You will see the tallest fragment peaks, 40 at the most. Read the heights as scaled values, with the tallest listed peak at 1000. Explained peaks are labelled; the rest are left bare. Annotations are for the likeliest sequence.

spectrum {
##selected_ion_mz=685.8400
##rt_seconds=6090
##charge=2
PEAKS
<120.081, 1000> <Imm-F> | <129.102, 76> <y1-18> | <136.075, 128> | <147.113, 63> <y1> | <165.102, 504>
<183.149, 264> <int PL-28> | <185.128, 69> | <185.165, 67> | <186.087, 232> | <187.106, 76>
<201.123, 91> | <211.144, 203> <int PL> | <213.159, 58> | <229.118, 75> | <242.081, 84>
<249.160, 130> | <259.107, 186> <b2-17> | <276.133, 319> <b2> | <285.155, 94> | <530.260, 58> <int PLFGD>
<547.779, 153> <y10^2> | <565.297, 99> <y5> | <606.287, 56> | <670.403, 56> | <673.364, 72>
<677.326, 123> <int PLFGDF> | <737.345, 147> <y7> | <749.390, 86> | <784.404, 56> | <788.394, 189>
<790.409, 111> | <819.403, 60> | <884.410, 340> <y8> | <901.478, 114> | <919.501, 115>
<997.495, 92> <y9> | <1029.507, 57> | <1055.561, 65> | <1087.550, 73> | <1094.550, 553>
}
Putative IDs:
- FQPLFGDFAAEK isolated at M+1 (confidence 0.90)
Formula: C66H92N14O18 | Calculated monoisotopic mass: 1368.6714 Da | Bonds covered: 6 of 11 | Protein's organism: Homo sapiens

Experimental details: The sample under study is from Homo sapiens. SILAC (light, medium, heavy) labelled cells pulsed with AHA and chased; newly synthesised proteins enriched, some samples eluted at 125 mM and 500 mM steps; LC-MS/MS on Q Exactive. Recorded for this sample: material: cells. Protease: trypsin. Method used for fragmentation: HCD.